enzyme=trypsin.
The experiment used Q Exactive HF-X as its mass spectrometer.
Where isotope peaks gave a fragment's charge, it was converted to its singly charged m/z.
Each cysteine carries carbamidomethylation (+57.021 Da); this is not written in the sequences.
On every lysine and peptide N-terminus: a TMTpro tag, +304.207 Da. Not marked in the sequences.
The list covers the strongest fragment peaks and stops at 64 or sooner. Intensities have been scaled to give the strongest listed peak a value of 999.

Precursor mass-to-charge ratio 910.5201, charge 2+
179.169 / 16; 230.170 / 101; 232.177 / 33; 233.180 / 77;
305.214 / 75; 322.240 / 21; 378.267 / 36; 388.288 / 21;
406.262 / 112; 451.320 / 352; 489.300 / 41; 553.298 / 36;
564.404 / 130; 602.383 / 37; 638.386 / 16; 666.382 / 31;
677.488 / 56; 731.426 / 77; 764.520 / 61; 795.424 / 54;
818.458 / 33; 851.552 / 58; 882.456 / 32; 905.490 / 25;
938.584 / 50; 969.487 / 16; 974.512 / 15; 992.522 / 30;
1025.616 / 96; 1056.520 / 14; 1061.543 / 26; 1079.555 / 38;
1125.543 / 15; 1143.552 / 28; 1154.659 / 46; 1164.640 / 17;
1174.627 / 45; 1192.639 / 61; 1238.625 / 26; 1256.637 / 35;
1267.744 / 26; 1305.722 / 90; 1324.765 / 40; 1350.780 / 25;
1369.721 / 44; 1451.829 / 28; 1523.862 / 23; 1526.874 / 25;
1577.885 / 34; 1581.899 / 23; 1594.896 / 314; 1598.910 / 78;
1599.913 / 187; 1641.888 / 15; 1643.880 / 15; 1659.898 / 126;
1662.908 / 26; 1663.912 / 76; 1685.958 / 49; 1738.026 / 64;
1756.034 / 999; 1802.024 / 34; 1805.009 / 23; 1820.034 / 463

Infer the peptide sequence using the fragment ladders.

The precursor at m/z 910.5201, charge 2+, has a neutral mass of 1819.026 Da.

y ladder as read from the C-terminus, with water plus a proton (19.018) as the base:
y1 451.320: +432.302 = K(+304.21)
y2 564.404: +113.084 = L/I
y3 677.488: +113.084 = L/I
y4 764.520: +87.032 = S
y5 851.552: +87.032 = S
y6 938.584: +87.032 = S
y7 1025.616: +87.032 = S
y8 1154.659: +129.043 = E
y9 1267.744: +113.085 = L/I
Spacing between the final y ion and MH+: 552.29 = maybe M(+15.99) + T, after taking off the terminal +304.21; order not shown

b series read N-terminus first; origin at a proton (1.007):
b1 406.262: +405.255 = T with the terminal +304.21
b2 553.298: +147.036 = M(+15.99)
b3 666.382: +113.084 = L/I
b4 795.424: +129.042 = E
b5 882.456: +87.032 = S
b6 969.487: +87.031 = S
b7 1056.520: +87.033 = S
b8 1143.552: +87.032 = S
b9 1256.637: +113.085 = L/I
b10 1369.721: +113.084 = L/I
Step from the last b ion to MH+ less water: 432.30 = K(+304.21)

Record: peptide TM(ox)LESSSSLIK, matched; mass 1819.026 Da, calculated. Caveat: nothing in these steps tells L from I.

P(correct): 99%
Peaks accounted for: 1820.034 [precursor]; 451.320 [y1]; 564.404 [y2]; 406.262 [b1]; 1025.616 [y7]; 1305.722 [b10-CH4SO]; 731.426 [b4-CH4SO]; 305.214 [intact tag]; 764.520 [y4]; 1192.639 [b9-CH4SO]; 851.552 [y5]; 677.488 [y3]; 795.424 [b4]; 938.584 [y6]; 1154.659 [y8]; 1369.721 [b10]; 489.300 [b2-CH4SO]; 1079.555 [b8-CH4SO]; 602.383 [b3-CH4SO]; 378.267 [a1]; 553.298 [b2]; 1256.637 [b9]; 818.458 [b5-CH4SO]; 882.456 [b5]; 666.382 [b3]; 992.522 [b7-CH4SO]; 1143.552 [b8]; 1238.625 [b9-H2O]; 1267.744 [y9]; 1350.780 [y10-CH4SO]; 905.490 [b6-CH4SO]; 969.487 [b6]; 638.386 [a3]; 1125.543 [b8-H2O]; 1056.520 [b7]